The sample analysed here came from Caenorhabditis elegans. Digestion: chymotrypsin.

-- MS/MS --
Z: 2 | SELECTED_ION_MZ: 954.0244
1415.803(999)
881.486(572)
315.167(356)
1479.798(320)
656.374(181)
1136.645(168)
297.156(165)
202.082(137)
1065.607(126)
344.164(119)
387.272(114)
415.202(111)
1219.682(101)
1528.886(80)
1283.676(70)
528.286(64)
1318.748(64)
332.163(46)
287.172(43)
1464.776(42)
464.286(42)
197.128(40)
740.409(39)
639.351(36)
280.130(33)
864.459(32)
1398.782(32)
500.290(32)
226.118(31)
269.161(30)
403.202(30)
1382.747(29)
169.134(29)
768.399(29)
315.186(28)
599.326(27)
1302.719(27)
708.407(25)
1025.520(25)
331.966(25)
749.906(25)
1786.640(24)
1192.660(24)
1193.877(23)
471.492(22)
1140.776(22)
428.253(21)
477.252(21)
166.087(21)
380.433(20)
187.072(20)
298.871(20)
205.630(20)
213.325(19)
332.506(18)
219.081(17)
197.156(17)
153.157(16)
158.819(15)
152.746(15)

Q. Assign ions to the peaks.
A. 387.272 y3+ +RVL, 656.374 y6+ +PGD, 881.486 y8+ +PQ, 1065.607 y10+ +LA, 1136.645 y11+ +A, 1283.676 y12+ +M(+15.99), 1382.747 y13+ +V, 1479.798 y14+ +P, 740.409 y14++, 202.082 b2+ +NS, 315.167 b3+ +L, 428.253 b4+ +L, 639.351 y6-NH3+, 864.459 y8-NH3+, 1219.682 y12-CH4SO+, 1318.748 y13-CH4SO+, 1415.803 y14-CH4SO+, 708.407 y14-CH4SO++, 1528.886 y15-CH4SO+, 297.156 b3-H2O+, 287.172 a3+, 169.134 internal PV-CO, 197.128 internal PV, 219.081 internal M(+15.99)A, 226.118 internal PQ, 332.163 internal M(+15.99)AL, 344.164 internal PVM(+15.99), 403.202 internal M(+15.99)ALA, 415.202 internal PVM(+15.99)A, 528.286 internal PVM(+15.99)AL, 599.326 internal PVM(+15.99)ALA

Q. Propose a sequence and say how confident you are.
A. {"NSLLPVM(+15.99)ALAPQPGDRVL": "very strong, 99%"}